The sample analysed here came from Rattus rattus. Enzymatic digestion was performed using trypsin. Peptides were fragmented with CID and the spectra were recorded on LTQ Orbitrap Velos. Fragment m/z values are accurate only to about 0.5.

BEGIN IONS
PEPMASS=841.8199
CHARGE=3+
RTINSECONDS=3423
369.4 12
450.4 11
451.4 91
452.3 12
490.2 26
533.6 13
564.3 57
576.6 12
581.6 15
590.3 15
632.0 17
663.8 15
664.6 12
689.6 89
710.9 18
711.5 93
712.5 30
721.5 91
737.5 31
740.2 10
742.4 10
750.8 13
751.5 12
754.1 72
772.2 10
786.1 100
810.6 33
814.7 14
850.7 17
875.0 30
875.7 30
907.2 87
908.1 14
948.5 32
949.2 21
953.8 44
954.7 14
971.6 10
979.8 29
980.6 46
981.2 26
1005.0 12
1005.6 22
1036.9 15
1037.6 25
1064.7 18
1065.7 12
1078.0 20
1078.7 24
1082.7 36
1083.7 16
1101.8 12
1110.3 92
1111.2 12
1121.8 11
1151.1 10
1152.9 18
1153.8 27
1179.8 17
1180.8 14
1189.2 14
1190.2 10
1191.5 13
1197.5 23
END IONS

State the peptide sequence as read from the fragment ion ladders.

The precursor has m/z 841.8199 and charge 3+, which gives a neutral mass of 2522.438 Da.

y series from the C-terminal end, starting value H2O + H+ (19.018):
y1 451.4: +432.4 = K(+304.21)
y2 564.3: +112.9 = L/I
y3 711.5: +147.2 = F
y5 953.8: +242.3 = a gap consistent with E + L/I, or N + Q
y6 1082.7: +128.9 = E
y7 1197.5: +114.8 = D
Last y -> MH+ (whole peptide): 1325.9 = an open gap

The b series is read from the N-terminus and starts from a proton (1.007):
b1 737.5: +736.5 = K(+304.21) with the terminal +304.21
b2 850.7: +113.2 = L/I
b3 979.8: +129.1 = E
b5 1179.8: +200.0 = a gap consistent with A + E, or L/I + S, or T + V

From b 1179.8, y 1197.5 and the neutral mass: 147.2 = a gap consistent with F, or M(+15.99)

So far the sequence reads (+304.21)-K(+304.21)LE[200.0][147.2]DE[242.3]FLK(+304.21), with masses in place of the unread parts. L = Leu or Ile.

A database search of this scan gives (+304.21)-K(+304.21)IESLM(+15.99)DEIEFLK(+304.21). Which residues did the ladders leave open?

SL accounts for the 200.0 gap (calc. 200.116).
M(+15.99) accounts for the 147.2 gap (calc. 147.035).
IE accounts for the 242.3 gap (calc. 242.127).
Total: 2522.443 Da calculated, 2522.438 Da from the precursor.

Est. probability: 99%
Fragment ions:
- 786.1: b8++
- 711.5: y3+
- 721.5: b7++
- 451.4: y1+
- 907.2: b10++
- 564.3: y2+
- 980.6: b11++
- 953.8: y5+
- 1082.7: y6+
- 737.5: b1+
- 712.5: y3+ iso1
- 979.8: b3+
- 1197.5: y7+
- 850.7: b2+
- 1179.8: b5+
- 1083.7: y6+ iso1
- 663.8: b6++ or y8-H2O++
- 590.3: b5++ or y7-H2O++
- 954.7: y5+ iso1
- 1180.8: b5+ iso1
- 452.3: y1+ iso1
- 369.4: b1++